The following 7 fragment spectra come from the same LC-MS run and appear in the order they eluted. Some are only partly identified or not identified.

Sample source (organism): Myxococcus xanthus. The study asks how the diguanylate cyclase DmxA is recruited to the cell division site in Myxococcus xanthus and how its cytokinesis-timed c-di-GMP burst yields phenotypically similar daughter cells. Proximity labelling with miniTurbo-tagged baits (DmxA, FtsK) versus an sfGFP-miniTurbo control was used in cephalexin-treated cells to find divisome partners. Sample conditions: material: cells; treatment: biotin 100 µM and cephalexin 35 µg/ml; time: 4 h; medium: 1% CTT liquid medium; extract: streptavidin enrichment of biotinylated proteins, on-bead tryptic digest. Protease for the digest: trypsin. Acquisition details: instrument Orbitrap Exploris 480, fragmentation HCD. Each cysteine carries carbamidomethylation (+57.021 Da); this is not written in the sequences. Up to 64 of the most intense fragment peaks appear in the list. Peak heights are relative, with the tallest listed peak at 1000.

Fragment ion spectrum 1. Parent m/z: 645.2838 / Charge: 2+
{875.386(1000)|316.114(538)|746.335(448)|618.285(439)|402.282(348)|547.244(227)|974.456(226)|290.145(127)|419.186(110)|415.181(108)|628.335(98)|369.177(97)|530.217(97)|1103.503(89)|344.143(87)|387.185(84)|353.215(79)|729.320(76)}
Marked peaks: y2 290.145; b3 316.114; int DEV 344.143; a4 387.185; b4 415.181; y3 419.186; y4-NH3 530.217; y4 547.244; y5 618.285; y6-NH3 729.320; y6 746.335; y7 875.386; y8 974.456; y9 1103.503
Ranked matches:
1. ADEVEQAQEDR, firm
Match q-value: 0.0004
Order not fixed by the main ion series: A1-D2, D10-R11

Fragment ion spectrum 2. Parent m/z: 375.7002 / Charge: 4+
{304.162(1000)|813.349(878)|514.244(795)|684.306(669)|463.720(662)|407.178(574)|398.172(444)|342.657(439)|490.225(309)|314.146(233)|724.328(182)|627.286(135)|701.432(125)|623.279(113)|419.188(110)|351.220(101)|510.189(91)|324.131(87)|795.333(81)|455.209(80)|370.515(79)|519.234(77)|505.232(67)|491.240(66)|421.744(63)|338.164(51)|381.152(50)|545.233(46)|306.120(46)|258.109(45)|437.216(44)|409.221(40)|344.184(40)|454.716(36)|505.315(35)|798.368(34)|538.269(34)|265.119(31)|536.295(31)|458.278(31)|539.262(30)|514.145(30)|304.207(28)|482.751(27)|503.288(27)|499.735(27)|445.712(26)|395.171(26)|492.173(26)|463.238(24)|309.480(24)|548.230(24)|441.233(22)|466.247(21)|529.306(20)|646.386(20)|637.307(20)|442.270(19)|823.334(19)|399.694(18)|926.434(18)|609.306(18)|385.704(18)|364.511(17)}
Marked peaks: none
Ranked matches: unknown

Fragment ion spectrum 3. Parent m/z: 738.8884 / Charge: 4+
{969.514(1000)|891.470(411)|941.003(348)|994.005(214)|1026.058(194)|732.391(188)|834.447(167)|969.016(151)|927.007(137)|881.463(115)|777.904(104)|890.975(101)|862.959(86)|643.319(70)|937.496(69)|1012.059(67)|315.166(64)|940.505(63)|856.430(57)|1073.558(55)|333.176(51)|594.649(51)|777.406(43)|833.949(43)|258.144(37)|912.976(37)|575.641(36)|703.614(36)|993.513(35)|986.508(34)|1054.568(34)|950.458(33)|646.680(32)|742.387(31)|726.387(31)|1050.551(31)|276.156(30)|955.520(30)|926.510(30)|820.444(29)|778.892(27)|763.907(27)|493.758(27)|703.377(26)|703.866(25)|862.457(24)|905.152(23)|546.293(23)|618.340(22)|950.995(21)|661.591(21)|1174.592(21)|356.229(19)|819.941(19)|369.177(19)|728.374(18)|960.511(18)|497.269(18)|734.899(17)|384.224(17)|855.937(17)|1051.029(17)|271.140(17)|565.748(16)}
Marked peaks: y8++ 493.758; y5 643.319; y6 742.387; y24+++ 881.463; y25+++ 905.152; y26+++ 937.496; b19++ 940.505; y8 986.508; y10 1174.592
Ranked matches:
1. AAPAPAAEKPVEKPGHQVTSPFVGTFYR, good
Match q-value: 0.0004
Order not fixed by the main ion series: P5-V18, P21-F22, G24-R28

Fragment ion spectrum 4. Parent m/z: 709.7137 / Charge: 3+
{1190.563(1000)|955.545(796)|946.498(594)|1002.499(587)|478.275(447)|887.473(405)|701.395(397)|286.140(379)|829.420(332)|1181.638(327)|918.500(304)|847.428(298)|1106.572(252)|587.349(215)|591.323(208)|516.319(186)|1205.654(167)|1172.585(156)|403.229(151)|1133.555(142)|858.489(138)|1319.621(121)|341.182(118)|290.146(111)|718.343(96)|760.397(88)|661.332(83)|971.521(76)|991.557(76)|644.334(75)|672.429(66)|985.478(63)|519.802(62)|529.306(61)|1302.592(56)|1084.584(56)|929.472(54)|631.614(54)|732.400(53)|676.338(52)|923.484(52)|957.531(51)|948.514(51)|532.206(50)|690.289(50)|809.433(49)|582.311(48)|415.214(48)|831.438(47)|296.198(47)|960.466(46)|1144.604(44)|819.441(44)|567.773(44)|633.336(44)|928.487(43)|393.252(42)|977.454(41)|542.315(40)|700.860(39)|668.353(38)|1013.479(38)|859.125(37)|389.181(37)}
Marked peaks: b7-H2O++ 415.214; y9++ 478.275; y11++ 591.323; a5 633.336; b5 661.332; y6 672.429; a6 732.400; b6 760.397; b7-H2O 829.420; b7 847.428; y8 858.489; a8 918.500; b8-H2O 928.487; b8-NH3 929.472; b8 946.498; y9 955.545; y10 1084.584; a10 1144.604; b10 1172.585; y11 1181.638
Ranked matches:
1. FRIEDVSVPEPGEGELLLK, good
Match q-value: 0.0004
Order not fixed by the main ion series: F1-D5, G12-E13, G14-K19

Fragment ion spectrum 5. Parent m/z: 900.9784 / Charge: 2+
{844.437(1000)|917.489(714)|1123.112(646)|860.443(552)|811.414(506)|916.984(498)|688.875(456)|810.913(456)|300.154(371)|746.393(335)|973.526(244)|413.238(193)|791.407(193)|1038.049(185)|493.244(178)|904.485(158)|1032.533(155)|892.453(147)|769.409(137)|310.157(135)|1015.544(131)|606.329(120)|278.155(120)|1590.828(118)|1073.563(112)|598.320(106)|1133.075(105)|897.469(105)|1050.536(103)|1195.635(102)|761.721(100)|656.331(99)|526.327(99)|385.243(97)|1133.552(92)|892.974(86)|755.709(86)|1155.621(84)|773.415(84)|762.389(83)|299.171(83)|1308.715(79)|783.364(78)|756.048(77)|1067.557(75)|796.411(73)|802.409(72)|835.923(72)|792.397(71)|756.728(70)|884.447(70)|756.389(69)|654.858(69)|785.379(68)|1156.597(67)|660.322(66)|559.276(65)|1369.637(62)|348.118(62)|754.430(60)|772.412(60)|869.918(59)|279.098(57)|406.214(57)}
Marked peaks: y2 278.155; int QLG 299.171; y3 406.214; y4 493.244; b9++ 598.320; y5 606.329; b10++ 654.858; b5 769.409; y7 791.407; y13-NH3++ 835.923; y13++ 844.437; precursor-NH3++ 892.453; b6 897.469; y8 904.485; y9-NH3 1015.544; b8-NH3 1050.536; b8 1067.557; b9 1195.635; b10 1308.715; y12 1590.828
Ranked matches:
1. IPGFK[Biotin]QLGQLSQMK, fair

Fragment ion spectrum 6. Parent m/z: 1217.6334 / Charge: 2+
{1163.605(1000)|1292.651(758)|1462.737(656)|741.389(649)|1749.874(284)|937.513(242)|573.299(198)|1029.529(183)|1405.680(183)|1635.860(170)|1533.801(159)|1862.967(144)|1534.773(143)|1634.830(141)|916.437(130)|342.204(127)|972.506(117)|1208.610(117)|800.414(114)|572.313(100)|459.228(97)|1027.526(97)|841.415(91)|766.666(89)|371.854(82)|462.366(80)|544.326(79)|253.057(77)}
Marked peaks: b3 342.204; y4-NH3 459.228; b5 572.313; y5 573.299; y7 741.389; b7 800.414; y9 937.513; b9 972.506; b10 1029.529; y11 1163.605; precursor-H2O++ 1208.610; y12 1292.651; y14 1462.737; y15 1533.801; y16 1634.830; y17 1749.874; y18 1862.967
Ranked matches:
1. LLDVMLDTAGIEPEPVPAPTEAR, firm
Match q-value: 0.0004
Order not fixed by the main ion series: L1-D3, V4-M5, P13-E14, P15-V16, P17-A18, P19-R23

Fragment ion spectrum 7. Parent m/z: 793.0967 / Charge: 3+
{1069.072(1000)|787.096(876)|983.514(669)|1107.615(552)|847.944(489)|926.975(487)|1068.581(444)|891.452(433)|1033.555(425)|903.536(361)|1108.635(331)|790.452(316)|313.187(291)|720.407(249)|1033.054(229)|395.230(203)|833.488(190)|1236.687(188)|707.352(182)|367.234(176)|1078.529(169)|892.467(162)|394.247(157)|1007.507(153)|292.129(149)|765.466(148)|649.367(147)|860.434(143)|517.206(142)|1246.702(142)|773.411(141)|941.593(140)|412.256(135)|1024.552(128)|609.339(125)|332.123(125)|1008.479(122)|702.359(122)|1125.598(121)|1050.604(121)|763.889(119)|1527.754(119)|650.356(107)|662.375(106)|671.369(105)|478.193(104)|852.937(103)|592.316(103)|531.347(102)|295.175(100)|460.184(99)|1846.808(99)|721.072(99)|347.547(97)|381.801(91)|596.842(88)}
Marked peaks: b3-H2O 295.175; b3 313.187; b4-H2O 394.247; b4-NH3 395.230; b4 412.256; y6 649.367; y13++ 707.352; y7 720.407; precursor-H2O+++ 787.096; y8 833.488; y16++ 847.944; y17++ 891.452; y18++ 926.975; y19++ 983.514; y20++ 1033.054; y20++ isotope 1033.555; y21++ 1068.581; b15-NH3 1527.754
Ranked matches:
1. QLAVLASPLASNEDLLAGLNFAK, carrying a sodium ion in place of a proton (+21.982 Da) at an undetermined site, tentative